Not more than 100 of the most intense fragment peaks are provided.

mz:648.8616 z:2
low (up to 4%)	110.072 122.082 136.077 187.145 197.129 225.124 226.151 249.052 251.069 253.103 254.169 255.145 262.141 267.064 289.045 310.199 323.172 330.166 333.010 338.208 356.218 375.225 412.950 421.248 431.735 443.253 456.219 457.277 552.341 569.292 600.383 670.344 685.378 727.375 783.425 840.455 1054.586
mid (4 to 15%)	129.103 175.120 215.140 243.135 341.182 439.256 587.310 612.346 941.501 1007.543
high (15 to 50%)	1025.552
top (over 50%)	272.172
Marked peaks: 175.120 (y1); 272.172 (y2); 612.346 (y5); 727.375 (y6); 840.455 (y7); 941.501 (y8); 1054.586 (y9); 243.135 (b2); 356.218 (b3); 685.378 (b6); 1025.552 (b9); 255.145 (y2-NH3); 225.124 (b2-H2O); 338.208 (b3-H2O); 439.256 (b4-H2O); 552.341 (b5-H2O); 1007.543 (b9-H2O); 215.140 (a2); 330.166 (TLD internal); 341.182 (DPK internal); 443.253 (LTLD internal)
Peptide candidates:
#1 ELLTLDPKDPR: high
Formula: C57H97N15O19
Explained intensity: 76%
Bond coverage: 7 of 10

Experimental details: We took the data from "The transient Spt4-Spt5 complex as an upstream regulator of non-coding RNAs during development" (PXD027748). The sample material stems from Paramecium tetraurelia. The sample was digested using trypsin. Spectra from Q Exactive.